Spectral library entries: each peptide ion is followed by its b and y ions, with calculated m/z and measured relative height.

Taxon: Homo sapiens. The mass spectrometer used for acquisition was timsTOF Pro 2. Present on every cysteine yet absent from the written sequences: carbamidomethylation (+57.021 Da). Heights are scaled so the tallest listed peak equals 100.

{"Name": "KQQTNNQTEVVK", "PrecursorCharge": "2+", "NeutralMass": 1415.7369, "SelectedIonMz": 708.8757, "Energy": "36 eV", "ms2": [[257.161,40,"b2"],[345.250,11,"y3"],[385.219,38,"b3"],[486.267,39,"b4"],[575.340,51,"y5"],[714.353,40,"b6"],[931.484,42,"y8"],[1032.532,15,"y9"],[1072.502,100,"b9"],[1160.591,11,"y10"],[1171.570,25,"b10"],[1270.639,35,"b11"],[1288.649,30,"y11"]]}

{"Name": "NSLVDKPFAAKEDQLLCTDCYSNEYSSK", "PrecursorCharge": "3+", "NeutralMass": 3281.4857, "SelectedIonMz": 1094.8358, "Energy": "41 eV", "ms2": [[484.240,37,"y4"],[650.848,89,"b12++"],[708.362,44,"b13++"],[727.326,37,"y6"],[814.358,34,"y7"],[885.475,40,"b16++"],[1137.452,100,"y9"],[1235.075,19,"b21++"],[1278.591,39,"b22++"],[1313.575,18,"y22++"],[1377.623,74,"y23++"],[1400.134,68,"b24++"],[1435.136,39,"y24++"],[1481.665,35,"b25++"],[1484.671,21,"y25++"],[1513.557,44,"y12"],[1568.697,53,"b27++"]]}

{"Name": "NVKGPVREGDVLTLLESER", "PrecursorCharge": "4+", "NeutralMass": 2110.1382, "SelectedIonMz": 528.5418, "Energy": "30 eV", "ms2": [[304.162,68,"y2"],[342.214,56,"b3"],[391.194,73,"y3"],[520.236,41,"y4"],[526.778,100,"b10++"],[576.312,63,"b11++"],[632.854,33,"b12++"],[633.320,64,"y5"],[746.404,47,"y6"],[751.457,12,"b7"],[847.452,12,"y7"],[949.521,12,"y17++"],[1365.749,12,"b13"]]}

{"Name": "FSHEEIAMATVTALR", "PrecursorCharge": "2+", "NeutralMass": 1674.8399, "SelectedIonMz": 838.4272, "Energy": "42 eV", "ms2": [[288.203,17,"y2"],[359.240,24,"y3"],[372.167,76,"b3"],[460.288,27,"y4"],[501.209,96,"b4"],[559.356,37,"y5"],[630.252,100,"b5"],[660.404,38,"y6"],[731.441,61,"y7"],[743.336,42,"b6"],[814.373,56,"b7"],[862.482,47,"y8"],[933.519,80,"y9"],[945.413,43,"b8"],[1016.451,17,"b9"],[1046.603,43,"y10"],[1117.498,10,"b10"],[1175.645,35,"y11"],[1216.567,5,"b11"],[1304.688,46,"y12"],[1441.747,23,"y13"]]}

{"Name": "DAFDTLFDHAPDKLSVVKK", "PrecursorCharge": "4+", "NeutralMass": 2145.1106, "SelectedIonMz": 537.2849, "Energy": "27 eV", "ms2": [[337.234,18,"y6++"],[374.276,54,"y3"],[401.281,81,"y7++"],[473.345,79,"y4"],[507.321,100,"y9++"],[560.377,98,"y5"],[611.369,60,"y11++"],[673.461,56,"y6"],[742.417,81,"y13++"],[849.483,19,"y15++"],[906.996,54,"y16++"],[916.583,40,"y8"],[1013.635,23,"y9"],[1084.672,35,"y10"]]}

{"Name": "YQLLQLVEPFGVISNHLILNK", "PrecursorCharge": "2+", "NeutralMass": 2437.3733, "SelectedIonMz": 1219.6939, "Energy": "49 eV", "ms2": [[374.240,36,"y3"],[405.213,64,"b3"],[487.324,84,"y4"],[518.297,81,"b4"],[600.408,16,"y5"],[646.356,71,"b5"],[759.440,62,"b6"],[858.508,87,"b7"],[938.542,14,"y8"],[987.551,36,"b8"],[1051.626,35,"y9"],[1207.716,14,"y11"],[1231.672,100,"b10"],[1354.784,14,"y12"],[1451.837,36,"y13"],[1580.880,19,"y14"],[1679.948,19,"y15"]]}

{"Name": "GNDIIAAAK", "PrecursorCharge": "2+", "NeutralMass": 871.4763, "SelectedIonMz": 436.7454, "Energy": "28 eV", "ms2": [[287.099,30,"b3"],[289.187,100,"y3"],[360.224,62,"y4"],[400.183,18,"b4"],[473.308,94,"y5"],[586.392,57,"y6"],[701.419,29,"y7"]]}

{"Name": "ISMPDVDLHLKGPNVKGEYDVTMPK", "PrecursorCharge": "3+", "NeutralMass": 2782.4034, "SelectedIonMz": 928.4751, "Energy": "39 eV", "ms2": [[244.166,32,"y2"],[332.164,65,"b3"],[375.206,56,"y3"],[429.217,34,"b4"],[476.254,49,"y4"],[575.322,40,"y5"],[584.289,36,"y10++"],[633.824,58,"y11++"],[690.349,32,"y6"],[739.371,46,"y13++"],[758.339,40,"b7"],[767.882,98,"y14++"],[831.930,61,"y15++"],[871.423,12,"b8"],[872.974,70,"b16++"],[957.001,41,"y17++"],[1008.482,26,"b9"],[1013.543,12,"y18++"],[1039.476,100,"y9"],[1071.057,27,"y19++"],[1105.052,50,"b20++"],[1121.566,86,"b10"],[1154.586,40,"b21++"],[1167.571,50,"y10"],[1178.104,64,"y21++"],[1226.631,76,"y22++"],[1249.661,15,"b11"],[1270.630,49,"b23++"],[1335.667,26,"y24++"],[1534.757,43,"y14"]]}

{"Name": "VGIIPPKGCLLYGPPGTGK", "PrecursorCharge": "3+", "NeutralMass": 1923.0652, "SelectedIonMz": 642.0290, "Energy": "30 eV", "ms2": [[270.181,100,"b3"],[556.309,78,"y6"],[613.330,55,"y7"],[722.884,55,"y14++"],[771.411,94,"y15++"],[827.953,39,"y16++"],[913.006,75,"y18++"],[1035.602,53,"b10"]]}

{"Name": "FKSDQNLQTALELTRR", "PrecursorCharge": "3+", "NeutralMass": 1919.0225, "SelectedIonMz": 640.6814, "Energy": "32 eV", "ms2": [[276.171,19,"b2"],[360.669,15,"b6++"],[363.203,21,"b3"],[417.211,24,"b7++"],[429.761,30,"y7++"],[478.230,17,"b4"],[480.285,15,"y8++"],[544.315,33,"y9++"],[545.352,20,"y4"],[600.857,31,"y10++"],[606.288,14,"b5"],[657.878,28,"y11++"],[721.907,45,"y12++"],[779.421,45,"y13++"],[822.937,100,"y14++"],[833.415,5,"b7"],[873.463,31,"b15++"],[886.984,11,"y15++"],[959.563,5,"y8"],[1062.521,15,"b9"],[1087.622,5,"y9"],[1200.706,20,"y10"],[1488.769,12,"b13"]]}

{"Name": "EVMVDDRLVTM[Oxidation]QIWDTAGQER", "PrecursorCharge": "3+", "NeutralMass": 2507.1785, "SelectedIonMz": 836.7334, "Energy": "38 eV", "ms2": [[229.118,70,"b2"],[360.159,14,"b3"],[489.242,63,"y4"],[560.279,31,"y5"],[661.326,33,"y6"],[776.353,16,"y7"],[962.433,100,"y8"],[1025.487,83,"y17++"],[1057.535,69,"b9"],[1075.021,99,"y18++"],[1075.517,86,"y9"],[1140.541,36,"y19++"],[1203.575,19,"y10"],[1305.618,64,"b11"],[1546.760,49,"b13"]]}

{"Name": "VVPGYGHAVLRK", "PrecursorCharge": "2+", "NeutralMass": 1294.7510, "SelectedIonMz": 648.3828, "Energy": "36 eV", "ms2": [[416.298,100,"y3"],[515.366,38,"y4"],[586.404,77,"y5"],[723.462,88,"y6"],[780.484,17,"y7"],[943.547,58,"y8"],[1097.621,90,"y10"]]}